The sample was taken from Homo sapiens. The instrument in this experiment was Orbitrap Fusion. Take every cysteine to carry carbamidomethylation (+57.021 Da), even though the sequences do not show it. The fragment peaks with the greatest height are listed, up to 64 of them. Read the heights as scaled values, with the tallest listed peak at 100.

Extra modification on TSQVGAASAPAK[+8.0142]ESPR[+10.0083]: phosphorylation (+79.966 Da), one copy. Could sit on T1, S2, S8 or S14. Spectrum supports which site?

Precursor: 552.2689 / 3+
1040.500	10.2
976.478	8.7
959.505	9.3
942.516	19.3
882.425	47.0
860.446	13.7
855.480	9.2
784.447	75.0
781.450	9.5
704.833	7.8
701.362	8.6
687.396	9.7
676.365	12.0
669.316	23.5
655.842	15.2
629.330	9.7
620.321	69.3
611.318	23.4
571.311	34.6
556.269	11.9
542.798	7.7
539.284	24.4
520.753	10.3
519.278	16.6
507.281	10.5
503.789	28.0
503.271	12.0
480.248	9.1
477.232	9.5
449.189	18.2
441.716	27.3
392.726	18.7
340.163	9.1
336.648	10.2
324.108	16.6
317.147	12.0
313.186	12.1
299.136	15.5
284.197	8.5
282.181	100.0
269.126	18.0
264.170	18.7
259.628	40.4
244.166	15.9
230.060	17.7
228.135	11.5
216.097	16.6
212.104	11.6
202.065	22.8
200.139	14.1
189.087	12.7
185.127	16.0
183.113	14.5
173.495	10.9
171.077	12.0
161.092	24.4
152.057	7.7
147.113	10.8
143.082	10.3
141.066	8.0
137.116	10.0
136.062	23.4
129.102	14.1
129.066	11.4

y7^2+ at 441.716, b12^2+ at 539.284 and y7 at 882.425: consistent with S14, not with S8. Checked against y7^2+ at 441.716, b12^2+ at 539.284 and y7 at 882.425: S14 fits, no fit for S2. The assignment to S14 agrees with y7^2+ at 441.716, b12^2+ at 539.284 and y7 at 882.425, while the assignment to T1 does not. Localized to S14: TSQVGAASAPAK[+8.0142]ES[+79.9663]PR[+10.0083].

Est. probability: 99%
What each peak is: 185.13 (y1), 282.18 (y2), 449.19 (y3), 882.43 (y7), 441.72 (y7^2+), 477.23 (y8^2+), 1040.50 (y9), 520.75 (y9^2+), 556.27 (y10^2+), 189.09 (b2), 317.15 (b3), 539.28 (b12^2+), 264.17 (y2-H2O), 480.25 (y4-H3PO4), 687.40 (y6-H3PO4), 784.45 (y7-H3PO4), 392.73 (y7-H3PO4^2+), 855.48 (y8-H3PO4), 942.52 (y9-H3PO4), 507.28 (y10-H3PO4^2+), 542.80 (y11-H3PO4^2+), 571.31 (y12-H3PO4^2+), 171.08 (b2-H2O), 299.14 (b3-H2O), 161.09 (a2), 129.07 (int. GA), 143.08 (int. AA), 200.14 (int. QV-CO), 216.10 (int. SQ), 228.14 (int. QV)